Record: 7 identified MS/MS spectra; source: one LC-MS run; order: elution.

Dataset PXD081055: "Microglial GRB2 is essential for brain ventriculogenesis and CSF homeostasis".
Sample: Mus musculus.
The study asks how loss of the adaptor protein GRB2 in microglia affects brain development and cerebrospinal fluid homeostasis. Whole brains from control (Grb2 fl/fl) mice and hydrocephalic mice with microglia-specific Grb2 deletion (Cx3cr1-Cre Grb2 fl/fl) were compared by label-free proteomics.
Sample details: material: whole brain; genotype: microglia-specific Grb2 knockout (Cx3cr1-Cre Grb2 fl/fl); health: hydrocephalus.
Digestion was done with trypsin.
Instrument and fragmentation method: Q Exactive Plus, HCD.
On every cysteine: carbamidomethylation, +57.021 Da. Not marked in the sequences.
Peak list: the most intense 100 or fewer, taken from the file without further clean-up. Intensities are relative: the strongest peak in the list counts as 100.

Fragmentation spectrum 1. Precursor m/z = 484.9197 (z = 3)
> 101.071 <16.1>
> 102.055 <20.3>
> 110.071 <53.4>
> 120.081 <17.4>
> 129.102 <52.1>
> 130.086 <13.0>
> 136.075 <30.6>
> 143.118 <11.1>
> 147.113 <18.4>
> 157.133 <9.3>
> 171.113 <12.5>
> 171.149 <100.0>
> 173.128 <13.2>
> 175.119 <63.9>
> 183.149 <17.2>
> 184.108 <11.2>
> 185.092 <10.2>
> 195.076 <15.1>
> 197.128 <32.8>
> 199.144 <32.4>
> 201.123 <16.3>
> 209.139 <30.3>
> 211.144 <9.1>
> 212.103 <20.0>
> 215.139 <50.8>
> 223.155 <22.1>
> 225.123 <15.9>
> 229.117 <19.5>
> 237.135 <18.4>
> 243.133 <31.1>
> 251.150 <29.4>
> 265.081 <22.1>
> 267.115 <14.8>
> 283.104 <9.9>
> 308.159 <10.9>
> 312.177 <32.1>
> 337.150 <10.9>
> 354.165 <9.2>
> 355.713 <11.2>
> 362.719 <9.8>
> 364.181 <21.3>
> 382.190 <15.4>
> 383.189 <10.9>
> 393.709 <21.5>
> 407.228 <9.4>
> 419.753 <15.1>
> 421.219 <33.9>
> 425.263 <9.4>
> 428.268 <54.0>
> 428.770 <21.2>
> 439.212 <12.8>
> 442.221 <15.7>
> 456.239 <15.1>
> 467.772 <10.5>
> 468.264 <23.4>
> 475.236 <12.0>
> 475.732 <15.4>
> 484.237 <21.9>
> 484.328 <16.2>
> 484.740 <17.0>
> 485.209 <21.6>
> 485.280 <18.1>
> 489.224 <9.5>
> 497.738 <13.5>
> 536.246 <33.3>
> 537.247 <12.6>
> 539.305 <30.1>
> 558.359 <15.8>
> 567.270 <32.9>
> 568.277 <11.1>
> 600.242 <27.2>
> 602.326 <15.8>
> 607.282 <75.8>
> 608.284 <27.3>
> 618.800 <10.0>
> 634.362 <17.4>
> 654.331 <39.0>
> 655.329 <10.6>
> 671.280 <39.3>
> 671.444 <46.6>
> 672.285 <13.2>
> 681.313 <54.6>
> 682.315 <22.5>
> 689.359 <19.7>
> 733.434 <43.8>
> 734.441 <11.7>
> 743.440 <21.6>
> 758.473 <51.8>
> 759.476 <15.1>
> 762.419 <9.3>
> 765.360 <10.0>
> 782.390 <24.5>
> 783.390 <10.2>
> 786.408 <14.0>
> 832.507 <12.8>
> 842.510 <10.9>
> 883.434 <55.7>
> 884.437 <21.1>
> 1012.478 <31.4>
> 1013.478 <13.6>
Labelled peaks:
mz,ion
175.119,y1
312.177,y2
425.263,y3
539.305,y4
654.331,y5
782.390,y6
883.434,y7
442.221,y7 2+
1012.478,y8
199.144,b2
765.360,y6-NH3
497.738,y8-H2O 2+
618.800,y10-H2O 2+
171.149,a2
101.071,immonium Q
102.055,immonium E
110.071,immonium H
655.329,y5 M+1
783.390,y6 M+1
884.437,y7 M+1
1013.478,y8 M+1
ID: VVELETQDNIHR, 0.99

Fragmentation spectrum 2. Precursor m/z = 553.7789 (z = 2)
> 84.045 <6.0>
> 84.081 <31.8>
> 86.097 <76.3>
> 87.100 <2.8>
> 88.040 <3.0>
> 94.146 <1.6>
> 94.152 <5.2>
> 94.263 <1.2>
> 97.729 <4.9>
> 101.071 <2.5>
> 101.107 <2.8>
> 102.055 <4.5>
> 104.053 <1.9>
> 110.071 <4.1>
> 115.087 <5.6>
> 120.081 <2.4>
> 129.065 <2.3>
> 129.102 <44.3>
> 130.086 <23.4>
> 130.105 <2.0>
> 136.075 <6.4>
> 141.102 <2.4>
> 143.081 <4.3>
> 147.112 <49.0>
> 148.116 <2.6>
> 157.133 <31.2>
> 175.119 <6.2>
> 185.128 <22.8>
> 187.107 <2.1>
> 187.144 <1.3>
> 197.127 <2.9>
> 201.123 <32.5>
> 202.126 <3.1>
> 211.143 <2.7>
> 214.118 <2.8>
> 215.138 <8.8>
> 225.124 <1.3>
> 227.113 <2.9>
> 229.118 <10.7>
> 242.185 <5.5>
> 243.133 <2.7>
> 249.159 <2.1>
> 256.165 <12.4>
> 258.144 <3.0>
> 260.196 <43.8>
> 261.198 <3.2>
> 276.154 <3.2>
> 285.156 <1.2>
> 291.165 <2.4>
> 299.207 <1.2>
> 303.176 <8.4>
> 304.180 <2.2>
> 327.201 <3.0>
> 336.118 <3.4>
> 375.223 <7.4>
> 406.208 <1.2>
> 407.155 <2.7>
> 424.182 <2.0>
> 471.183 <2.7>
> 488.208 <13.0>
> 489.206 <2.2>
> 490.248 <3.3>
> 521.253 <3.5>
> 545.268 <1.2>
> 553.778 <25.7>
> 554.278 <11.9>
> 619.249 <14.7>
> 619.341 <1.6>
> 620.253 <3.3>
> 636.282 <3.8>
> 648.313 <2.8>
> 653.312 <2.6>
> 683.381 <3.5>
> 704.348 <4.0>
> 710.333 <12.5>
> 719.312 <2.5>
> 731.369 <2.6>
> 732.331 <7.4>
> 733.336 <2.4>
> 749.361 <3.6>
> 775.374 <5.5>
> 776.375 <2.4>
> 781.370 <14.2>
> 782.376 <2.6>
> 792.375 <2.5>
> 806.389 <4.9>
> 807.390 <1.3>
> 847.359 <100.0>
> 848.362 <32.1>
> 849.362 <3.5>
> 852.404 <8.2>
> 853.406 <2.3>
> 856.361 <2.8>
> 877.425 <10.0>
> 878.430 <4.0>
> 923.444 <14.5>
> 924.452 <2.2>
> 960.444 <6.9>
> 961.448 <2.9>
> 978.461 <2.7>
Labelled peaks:
mz,ion
147.112,y1
260.196,y2
375.223,y3
619.341,y5
488.208,b4
619.249,b5
732.331,b6
847.359,b7
424.182,b7 2+
960.444,b8
129.102,y1-H2O
130.086,y1-NH3
242.185,y2-H2O
227.113,b2-NH3
471.183,b4-NH3
545.268,prec-NH3 2+
553.778,prec 2+
201.123,int. ID-CO
229.118,int. ID
84.045,immonium E-H2O
84.081,immonium K-NH3
86.097,immonium L/I
88.040,immonium D
101.107,immonium K
102.055,immonium E
104.053,immonium M
87.100,immonium L/I M+1
130.105,y1-H2O M+1
148.116,y1 M+1
202.126,int. ID-CO M+1
261.198,y2 M+1
554.278,prec 2+ M+1
620.253,b5 M+1
733.336,b6 M+1
848.362,b7 M+1
849.362,b7 M+2
961.448,b8 M+1
ID: SREDMIDIK, 0.99
Probable co-eluting peptide: ALAAAGYDVEK (2+), giving b2 185.128, b3 256.165, y2 276.154, b4 327.201, y4 490.248, y5 653.312, y6 710.333, y7 781.370, y8 852.404, y9 923.444

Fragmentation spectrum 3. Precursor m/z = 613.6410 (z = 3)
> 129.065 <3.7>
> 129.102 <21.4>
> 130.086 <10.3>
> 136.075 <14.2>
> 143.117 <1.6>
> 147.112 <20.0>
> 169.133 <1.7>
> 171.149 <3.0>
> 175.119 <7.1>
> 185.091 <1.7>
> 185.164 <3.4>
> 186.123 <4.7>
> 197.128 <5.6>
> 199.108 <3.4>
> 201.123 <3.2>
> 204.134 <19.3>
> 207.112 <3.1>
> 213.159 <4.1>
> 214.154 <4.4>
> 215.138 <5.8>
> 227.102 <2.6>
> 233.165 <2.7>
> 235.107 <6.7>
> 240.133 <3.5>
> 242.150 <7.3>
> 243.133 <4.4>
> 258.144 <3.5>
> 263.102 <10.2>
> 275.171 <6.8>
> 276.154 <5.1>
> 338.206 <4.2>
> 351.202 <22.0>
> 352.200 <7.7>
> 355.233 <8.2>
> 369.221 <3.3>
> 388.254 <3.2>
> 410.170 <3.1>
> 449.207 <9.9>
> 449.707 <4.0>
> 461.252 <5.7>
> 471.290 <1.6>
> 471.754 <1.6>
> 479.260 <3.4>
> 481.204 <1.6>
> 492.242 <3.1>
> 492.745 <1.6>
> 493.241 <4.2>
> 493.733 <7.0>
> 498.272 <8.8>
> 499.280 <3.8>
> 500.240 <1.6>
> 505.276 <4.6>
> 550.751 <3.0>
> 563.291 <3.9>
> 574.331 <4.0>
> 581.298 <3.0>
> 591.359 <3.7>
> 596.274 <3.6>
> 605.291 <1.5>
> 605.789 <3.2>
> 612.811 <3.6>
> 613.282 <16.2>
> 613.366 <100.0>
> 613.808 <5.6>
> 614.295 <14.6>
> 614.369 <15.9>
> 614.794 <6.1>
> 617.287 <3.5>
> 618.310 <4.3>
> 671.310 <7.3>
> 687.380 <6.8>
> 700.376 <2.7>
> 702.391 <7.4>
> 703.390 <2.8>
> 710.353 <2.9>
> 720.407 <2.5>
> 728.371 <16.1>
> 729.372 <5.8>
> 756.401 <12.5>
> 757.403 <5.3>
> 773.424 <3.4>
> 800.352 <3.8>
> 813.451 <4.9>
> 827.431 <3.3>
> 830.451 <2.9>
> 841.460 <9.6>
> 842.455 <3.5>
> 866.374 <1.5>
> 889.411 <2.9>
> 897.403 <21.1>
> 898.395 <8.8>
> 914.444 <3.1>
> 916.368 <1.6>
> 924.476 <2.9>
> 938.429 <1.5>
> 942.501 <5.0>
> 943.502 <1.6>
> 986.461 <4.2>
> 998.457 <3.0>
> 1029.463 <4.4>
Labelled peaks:
mz,ion
147.112,y1
500.240,y4
671.310,y6
800.352,y7
897.403,y8
449.207,y8 2+
998.457,y9
581.298,b5
728.371,b6
841.460,b7
942.501,b8
471.754,b8 2+
129.102,y1-H2O
130.086,y1-NH3
596.274,y5-H2O
563.291,b5-H2O
710.353,b6-H2O
700.376,a6
449.707,y8 2+ M+1
729.372,b6 M+1
943.502,b8 M+1
ID: ERPPTFLTPEGNESHK, 0.98

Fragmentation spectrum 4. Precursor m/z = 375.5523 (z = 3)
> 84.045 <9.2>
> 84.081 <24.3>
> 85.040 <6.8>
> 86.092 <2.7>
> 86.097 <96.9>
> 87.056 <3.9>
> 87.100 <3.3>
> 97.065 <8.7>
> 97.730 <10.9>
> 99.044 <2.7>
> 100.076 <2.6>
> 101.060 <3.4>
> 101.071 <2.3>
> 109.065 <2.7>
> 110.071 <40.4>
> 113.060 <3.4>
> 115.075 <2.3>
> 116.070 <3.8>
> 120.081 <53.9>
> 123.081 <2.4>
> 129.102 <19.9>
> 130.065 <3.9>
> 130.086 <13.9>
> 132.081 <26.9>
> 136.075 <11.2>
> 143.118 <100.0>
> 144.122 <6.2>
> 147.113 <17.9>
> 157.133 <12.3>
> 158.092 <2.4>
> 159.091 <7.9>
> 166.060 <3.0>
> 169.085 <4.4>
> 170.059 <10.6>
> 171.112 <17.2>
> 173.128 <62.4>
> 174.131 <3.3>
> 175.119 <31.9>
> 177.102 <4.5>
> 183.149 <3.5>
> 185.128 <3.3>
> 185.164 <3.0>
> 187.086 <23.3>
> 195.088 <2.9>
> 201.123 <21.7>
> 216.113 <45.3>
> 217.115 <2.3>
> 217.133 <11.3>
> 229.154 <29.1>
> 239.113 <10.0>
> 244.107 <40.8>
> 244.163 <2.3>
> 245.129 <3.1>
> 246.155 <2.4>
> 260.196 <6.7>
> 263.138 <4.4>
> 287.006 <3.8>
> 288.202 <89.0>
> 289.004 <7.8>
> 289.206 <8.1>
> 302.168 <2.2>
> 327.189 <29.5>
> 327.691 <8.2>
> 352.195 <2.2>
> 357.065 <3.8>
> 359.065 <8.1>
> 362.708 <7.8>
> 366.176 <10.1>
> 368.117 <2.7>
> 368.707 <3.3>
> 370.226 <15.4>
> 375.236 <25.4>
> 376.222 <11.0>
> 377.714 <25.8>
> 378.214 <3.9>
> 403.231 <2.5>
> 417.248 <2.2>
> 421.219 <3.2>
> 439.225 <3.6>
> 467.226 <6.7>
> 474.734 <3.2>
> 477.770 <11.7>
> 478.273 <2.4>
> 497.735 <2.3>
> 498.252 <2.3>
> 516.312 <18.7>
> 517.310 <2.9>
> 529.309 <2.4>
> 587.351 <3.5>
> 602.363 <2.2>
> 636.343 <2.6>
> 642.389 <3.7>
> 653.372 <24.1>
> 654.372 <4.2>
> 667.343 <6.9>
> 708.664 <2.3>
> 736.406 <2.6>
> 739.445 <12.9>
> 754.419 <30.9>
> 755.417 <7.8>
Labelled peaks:
mz,ion
175.119,y1
288.202,y2
403.231,y3
516.312,y4
653.372,y5
327.189,y5 2+
754.419,y6
377.714,y6 2+
477.770,y8 2+
171.112,b2
158.092,y1-NH3
636.343,y5-NH3
736.406,y6-H2O
368.707,y6-H2O 2+
143.118,a2
173.128,int. SL-CO
201.123,int. SL
239.113,int. TH
302.168,int. SLT
352.195,int. LTH
366.176,int. HLD
467.226,int. THLD
86.097,immonium L/I
110.071,immonium H
87.100,immonium L/I M+1
144.122,a2 M+1
174.131,int. SL-CO M+1
289.206,y2 M+1
327.691,y5 2+ M+1
378.214,y6 2+ M+1
478.273,y8 2+ M+1
654.372,y5 M+1
755.417,y6 M+1
ID: AVSLTHLDLR, 0.99

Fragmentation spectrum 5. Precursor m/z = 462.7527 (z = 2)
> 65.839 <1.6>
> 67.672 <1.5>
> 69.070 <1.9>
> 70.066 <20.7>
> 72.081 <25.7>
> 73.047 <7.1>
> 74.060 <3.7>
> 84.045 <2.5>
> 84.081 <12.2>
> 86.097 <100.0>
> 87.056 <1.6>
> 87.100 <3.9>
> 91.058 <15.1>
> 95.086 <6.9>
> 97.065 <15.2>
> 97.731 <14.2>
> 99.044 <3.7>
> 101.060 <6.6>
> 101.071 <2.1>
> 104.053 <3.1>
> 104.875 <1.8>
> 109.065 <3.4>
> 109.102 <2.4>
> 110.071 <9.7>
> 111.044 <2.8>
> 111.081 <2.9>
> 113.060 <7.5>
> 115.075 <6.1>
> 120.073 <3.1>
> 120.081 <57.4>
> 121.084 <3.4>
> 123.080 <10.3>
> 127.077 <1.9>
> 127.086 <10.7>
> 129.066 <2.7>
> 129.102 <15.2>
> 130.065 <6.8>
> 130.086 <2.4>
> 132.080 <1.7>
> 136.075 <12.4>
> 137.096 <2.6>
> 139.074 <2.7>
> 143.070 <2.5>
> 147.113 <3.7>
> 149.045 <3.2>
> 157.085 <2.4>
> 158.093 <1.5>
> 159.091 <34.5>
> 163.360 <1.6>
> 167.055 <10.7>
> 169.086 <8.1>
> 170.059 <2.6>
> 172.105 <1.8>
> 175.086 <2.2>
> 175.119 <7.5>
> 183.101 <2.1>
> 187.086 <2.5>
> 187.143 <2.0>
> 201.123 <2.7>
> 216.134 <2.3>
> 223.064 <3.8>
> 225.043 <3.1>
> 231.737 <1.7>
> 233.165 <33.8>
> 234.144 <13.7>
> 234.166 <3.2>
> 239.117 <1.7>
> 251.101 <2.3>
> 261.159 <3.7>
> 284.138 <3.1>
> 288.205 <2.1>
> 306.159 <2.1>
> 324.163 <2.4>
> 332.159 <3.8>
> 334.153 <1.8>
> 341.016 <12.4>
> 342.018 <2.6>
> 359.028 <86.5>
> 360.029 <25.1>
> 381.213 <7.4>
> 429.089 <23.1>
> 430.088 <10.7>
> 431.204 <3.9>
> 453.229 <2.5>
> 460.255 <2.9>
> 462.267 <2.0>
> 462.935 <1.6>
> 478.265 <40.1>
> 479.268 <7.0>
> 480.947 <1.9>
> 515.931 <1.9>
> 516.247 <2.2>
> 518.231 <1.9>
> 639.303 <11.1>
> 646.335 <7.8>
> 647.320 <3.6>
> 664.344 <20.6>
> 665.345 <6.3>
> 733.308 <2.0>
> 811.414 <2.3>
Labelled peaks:
mz,ion
147.113,y1
234.144,y2
381.213,y3
478.265,y4
664.344,y5
811.414,y6
261.159,b2
129.102,y1-H2O
130.086,y1-NH3
216.134,y2-H2O
460.255,y4-H2O
646.335,y5-H2O
647.320,y5-NH3
324.163,y5-NH3 2+
233.165,a2
284.138,int. WP
306.159,int. FW-CO
332.159,int. PFS
334.153,int. FW
431.204,int. FWP
70.066,immonium P
84.081,immonium K-NH3
86.097,immonium L/I
120.081,immonium F
159.091,immonium W
87.100,immonium L/I M+1
121.084,immonium F M+1
234.166,a2 M+1
479.268,y4 M+1
665.345,y5 M+1
ID: LFWPFSK, 0.99

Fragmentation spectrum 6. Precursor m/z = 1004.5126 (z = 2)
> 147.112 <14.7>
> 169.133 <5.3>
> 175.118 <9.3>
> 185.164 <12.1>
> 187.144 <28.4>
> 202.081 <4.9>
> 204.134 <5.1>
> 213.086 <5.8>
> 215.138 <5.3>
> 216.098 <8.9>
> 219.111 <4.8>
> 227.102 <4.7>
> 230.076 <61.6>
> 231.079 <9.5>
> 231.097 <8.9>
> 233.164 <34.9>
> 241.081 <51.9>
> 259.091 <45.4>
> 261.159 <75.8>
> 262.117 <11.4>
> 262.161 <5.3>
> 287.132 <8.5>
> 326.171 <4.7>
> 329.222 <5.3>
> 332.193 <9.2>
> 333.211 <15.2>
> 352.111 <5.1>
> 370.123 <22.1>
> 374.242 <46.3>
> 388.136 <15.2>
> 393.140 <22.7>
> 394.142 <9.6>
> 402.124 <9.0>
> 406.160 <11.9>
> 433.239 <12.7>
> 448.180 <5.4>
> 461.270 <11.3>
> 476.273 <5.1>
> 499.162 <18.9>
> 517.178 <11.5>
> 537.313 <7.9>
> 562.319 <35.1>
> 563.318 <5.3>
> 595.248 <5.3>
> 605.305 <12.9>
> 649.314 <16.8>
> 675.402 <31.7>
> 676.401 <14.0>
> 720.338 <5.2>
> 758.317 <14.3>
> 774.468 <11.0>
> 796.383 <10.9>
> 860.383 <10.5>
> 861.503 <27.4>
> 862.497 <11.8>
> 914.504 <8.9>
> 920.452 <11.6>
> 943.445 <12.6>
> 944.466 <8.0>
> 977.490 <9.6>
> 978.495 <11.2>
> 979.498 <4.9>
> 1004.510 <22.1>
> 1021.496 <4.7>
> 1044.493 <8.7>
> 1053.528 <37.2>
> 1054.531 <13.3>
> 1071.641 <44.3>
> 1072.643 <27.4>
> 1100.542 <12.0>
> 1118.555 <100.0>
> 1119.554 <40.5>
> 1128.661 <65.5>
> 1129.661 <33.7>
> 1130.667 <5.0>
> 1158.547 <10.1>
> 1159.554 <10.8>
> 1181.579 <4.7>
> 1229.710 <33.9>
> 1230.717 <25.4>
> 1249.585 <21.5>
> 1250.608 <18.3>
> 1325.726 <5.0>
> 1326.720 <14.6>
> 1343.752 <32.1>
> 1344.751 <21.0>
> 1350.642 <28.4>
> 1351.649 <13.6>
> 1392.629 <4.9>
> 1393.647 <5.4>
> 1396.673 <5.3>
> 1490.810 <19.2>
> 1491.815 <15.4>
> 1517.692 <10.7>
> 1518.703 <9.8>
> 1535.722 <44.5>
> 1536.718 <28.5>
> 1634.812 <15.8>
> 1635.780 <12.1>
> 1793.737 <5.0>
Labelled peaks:
mz,ion
147.112,y1
476.273,y4
605.305,y5
720.338,y6
920.452,y8
1021.496,y9
1118.555,y10
1249.585,y11
1350.642,y12
1535.722,y14
261.159,b2
374.242,b3
1100.542,y10-H2O
1517.692,y14-H2O
233.164,a2
1004.510,prec 2+
287.132,int. GQT
262.161,b2 M+1
1119.554,y10 M+1
1351.649,y12 M+1
1518.703,y14-H2O M+1
1536.718,y14 M+1
ID: FLLVGQTMPTSLDEDLTK, 0.90

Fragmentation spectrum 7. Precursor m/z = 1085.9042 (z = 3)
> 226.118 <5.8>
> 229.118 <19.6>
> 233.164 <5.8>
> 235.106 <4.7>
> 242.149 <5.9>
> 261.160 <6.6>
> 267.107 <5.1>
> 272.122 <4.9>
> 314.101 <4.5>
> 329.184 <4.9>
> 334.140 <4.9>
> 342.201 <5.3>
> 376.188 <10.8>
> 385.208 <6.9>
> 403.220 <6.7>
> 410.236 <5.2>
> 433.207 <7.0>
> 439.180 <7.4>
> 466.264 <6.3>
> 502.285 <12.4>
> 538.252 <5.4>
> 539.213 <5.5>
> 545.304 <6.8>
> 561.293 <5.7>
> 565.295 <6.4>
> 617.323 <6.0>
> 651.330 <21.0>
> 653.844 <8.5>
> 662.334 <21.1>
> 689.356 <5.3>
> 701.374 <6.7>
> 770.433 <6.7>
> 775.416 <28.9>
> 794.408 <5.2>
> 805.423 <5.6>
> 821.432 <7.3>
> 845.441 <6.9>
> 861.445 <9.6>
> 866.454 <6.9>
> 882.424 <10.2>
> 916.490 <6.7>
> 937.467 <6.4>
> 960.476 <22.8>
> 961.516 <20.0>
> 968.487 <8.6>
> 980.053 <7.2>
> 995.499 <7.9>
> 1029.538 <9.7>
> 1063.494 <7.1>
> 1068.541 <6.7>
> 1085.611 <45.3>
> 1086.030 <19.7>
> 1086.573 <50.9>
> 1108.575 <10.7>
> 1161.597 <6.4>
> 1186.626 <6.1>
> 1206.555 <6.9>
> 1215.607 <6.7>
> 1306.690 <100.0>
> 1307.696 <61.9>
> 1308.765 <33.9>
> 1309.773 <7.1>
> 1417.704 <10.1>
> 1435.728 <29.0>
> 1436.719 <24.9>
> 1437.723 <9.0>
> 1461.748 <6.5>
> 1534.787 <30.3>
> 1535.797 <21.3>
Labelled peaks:
mz,ion
561.293,y5
662.334,y6
775.416,y7
961.516,y9
1108.575,y10
1306.690,y12
653.844,y12 2+
1435.728,y13
1534.787,y14
403.220,b4
502.285,b5
701.374,b7
916.490,b9
1029.538,b10
1461.748,b14
329.184,y3-H2O
1417.704,y13-H2O
1161.597,y21-H2O 2+
272.122,b3-H2O
385.208,b4-H2O
1215.607,b12-H2O
229.118,int. ID
233.164,int. FI-CO
235.106,int. FS
242.149,int. QI
261.160,int. FI
342.201,int. IVE
376.188,int. FID
433.207,int. GFID
1307.696,y12 M+1
1436.719,y13 M+1
1437.723,y13 M+2
1535.797,y14 M+1
ID: TSTLVAQSQIGFIDFIVEPTFSVLTDVAEK, 0.90